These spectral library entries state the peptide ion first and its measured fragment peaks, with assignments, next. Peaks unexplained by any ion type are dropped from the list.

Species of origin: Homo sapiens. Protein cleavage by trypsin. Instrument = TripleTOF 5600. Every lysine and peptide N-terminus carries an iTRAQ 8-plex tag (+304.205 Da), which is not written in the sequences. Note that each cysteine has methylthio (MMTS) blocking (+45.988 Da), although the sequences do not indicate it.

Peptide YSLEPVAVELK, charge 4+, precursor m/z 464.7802
136.077,92 [imm Y]; 268.168,210 [internal PVA]; 367.236,42 [internal PVAV]; 440.280,737 [a1];
451.315,999 [y1]; 537.289,190 [b2-H2O]; 555.302,109 [b2]; 564.408,158 [y2];
640.401,50 [a3]; 650.372,50 [b3-H2O]; 668.384,93 [b3]; 693.447,121 [y3];
769.444,67 [a4]; 797.441,118 [b4]; 1064.603,99 [b7]
Reliability: secure

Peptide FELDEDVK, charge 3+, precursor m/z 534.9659
102.055,77 [imm E]; 360.105,106 [internal DED]; 424.283,121 [a1]; 451.313,999 [y1];
452.277,271 [b1]; 550.390,195 [y2]; 553.320,95 [a2]; 581.324,493 [b2];
665.408,96 [y3]; 694.412,121 [b3]; 809.431,147 [b4]; 1053.507,129 [b6]
Reliability: secure